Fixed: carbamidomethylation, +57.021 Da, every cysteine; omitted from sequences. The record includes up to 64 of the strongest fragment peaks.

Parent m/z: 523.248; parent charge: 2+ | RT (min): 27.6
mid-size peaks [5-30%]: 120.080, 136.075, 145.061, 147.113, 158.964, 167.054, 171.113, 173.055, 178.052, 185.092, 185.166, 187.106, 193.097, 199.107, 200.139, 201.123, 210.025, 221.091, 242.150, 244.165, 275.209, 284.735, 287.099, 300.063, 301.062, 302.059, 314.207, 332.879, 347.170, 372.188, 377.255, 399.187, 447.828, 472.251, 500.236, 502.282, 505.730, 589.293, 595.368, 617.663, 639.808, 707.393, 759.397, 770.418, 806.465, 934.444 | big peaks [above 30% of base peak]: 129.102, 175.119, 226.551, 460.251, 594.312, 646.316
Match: GDNLGEIGDR
Confidence: secure, 99%
Not ruled out: none close
Elemental formula: C41H68N14O18 | Calculated monoisotopic mass: 1044.4836 Da | Matched intensity: 28% | Neutral mass: 1044.481 Da
Explained peaks:
  145.061 a2
  173.055 b2
  175.119 y1
  287.099 b3
  347.170 y3
  460.251 y4
  589.293 y5
  646.316 y6
  759.397 y7

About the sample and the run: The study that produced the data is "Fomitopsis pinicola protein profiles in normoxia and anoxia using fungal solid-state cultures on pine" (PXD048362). In terms of species, the sample is from Fomitopsis pinicola. Digestion protease: trypsin. Recorded on Orbitrap Exploris 480.